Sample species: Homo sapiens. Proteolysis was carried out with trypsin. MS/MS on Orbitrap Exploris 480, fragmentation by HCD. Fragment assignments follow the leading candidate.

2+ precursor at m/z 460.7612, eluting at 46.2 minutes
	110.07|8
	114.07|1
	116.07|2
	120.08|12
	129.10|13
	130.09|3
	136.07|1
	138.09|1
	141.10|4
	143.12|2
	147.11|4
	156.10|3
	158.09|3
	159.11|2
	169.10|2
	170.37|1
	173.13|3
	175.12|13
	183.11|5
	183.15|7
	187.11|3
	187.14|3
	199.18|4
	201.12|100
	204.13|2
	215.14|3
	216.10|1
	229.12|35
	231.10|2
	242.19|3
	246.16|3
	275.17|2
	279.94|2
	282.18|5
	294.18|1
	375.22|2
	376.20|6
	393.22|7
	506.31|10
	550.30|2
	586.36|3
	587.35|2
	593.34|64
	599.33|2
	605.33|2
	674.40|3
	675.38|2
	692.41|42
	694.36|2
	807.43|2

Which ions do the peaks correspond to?
175.12 [y1], 246.16 [y2], 393.22 [y3], 506.31 [y4], 593.34 [y5], 692.41 [y6], 229.12 [b2], 158.09 [y1-NH3], 376.20 [y3-NH3], 674.40 [y6-H2O], 201.12 [a2], 159.11 [internal VS-CO], 169.10 [internal VS-H2O], 187.11 [internal VS], 120.08 [F immonium]

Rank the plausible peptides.
DLVSLFAR
Confidence: near certain, 99%

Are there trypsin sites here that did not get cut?
No site was missed.

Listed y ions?
y1, y2, y3, y4, y5 and y6.

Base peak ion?
Ion: a2. m/z: 201.12. Corresponds to the first 2 residues (DL), charge 1+, minus CO.